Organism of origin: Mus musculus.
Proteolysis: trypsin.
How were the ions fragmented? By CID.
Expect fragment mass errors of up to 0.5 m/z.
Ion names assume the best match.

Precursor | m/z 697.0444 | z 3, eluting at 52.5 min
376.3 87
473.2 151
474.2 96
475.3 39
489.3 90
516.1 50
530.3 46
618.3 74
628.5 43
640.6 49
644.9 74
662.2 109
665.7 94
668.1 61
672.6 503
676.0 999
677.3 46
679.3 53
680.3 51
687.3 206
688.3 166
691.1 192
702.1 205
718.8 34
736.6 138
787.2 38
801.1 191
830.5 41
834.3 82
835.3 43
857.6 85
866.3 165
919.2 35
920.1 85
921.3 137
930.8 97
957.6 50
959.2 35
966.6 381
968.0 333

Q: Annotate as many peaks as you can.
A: {"y(1) +K[+229.1629]": 376.3, "y(2) +I": 489.3, "y(3) +E": 618.3, "y(5) +SE": 834.3, "y(10)++": 702.1, "y(13)++ +AAD": 830.5, "y(14)++ +A": 866.3, "b(5)": 687.3, "b(10)++": 628.5, "b(12)++ +SE": 736.6, "b(13)++ +E": 801.1, "a(3)": 473.2, "b(14)++ or y(14)-NH3++": 857.6, "prec-H2O+++": 691.1, "y(5) iso1": 835.3}

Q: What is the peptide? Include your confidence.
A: [+229.1629]-EAAADRESPVSEEIK[+229.1629]
Confidence in the match: firm, 99%

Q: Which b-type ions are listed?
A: b5, b10, b12 and b13.

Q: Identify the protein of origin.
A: Lysosomal cholesterol signaling protein (Gpr155, A2AWR3), residues 732 to 746.